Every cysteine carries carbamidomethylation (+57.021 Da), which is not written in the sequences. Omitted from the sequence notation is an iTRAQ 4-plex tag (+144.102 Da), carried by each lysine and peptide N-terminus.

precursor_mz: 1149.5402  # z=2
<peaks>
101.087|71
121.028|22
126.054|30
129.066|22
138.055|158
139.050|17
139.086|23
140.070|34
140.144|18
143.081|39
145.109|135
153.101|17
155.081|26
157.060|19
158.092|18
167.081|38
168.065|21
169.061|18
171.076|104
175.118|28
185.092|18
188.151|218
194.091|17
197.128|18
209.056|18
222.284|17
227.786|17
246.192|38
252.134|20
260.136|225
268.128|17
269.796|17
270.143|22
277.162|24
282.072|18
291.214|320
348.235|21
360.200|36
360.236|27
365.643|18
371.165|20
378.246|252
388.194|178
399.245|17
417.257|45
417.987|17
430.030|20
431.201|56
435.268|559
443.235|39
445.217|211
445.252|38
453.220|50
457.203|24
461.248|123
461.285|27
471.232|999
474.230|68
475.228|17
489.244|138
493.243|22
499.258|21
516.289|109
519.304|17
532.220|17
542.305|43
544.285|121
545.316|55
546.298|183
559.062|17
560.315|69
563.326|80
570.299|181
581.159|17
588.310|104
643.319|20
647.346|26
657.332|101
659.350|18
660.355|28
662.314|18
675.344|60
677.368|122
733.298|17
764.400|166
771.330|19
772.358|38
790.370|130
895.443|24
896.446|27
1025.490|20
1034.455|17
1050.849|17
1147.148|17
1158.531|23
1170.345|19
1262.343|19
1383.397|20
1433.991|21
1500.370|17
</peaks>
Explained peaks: 291.214 is y1 | 378.246 is y2 | 435.268 is y3 | 563.326 is y4 | 677.368 is y5 | 764.400 is y6 | 895.443 is y7 | 260.136 is b1 | 388.194 is b2 | 489.244 is b3 | 588.310 is b4 | 675.344 is b5 | 790.370 is b6 | 360.236 is y2-H2O | 417.257 is y3-H2O | 545.316 is y4-H2O | 546.298 is y4-NH3 | 371.165 is b2-NH3 | 471.232 is b3-H2O | 570.299 is b4-H2O | 657.332 is b5-H2O | 772.358 is b6-H2O | 360.200 is a2 | 461.248 is a3 | 560.315 is a4 | 647.346 is a5 | 145.109 is cleaved tag | 896.446 is y7 iso1
Candidate sequences: {"DQTVSDNELQEMSNQGSK": "99%"}
Elemental formula: C86[13C]6H152N26[15N]2O38S; Calculated monoisotopic mass: 2297.0685 Da; Share of listed intensity explained: 64%; Backbone bonds with an ion: 13 of 17; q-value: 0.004; Protein's organism: Homo sapiens; Neutral mass: 2297.066 Da; Specificity: one end was not made by the enzyme; Stretches of unproven order: N7-E11

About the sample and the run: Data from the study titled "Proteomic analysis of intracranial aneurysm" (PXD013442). Organism of origin: Homo sapiens. Conditions of this sample: material: brain vessel tissue; groups in itraq mix: control and three intracranial aneurysm subgroups (pooled). Proteins were proteolysed with trypsin. Run on LTQ Orbitrap, fragmented with HCD.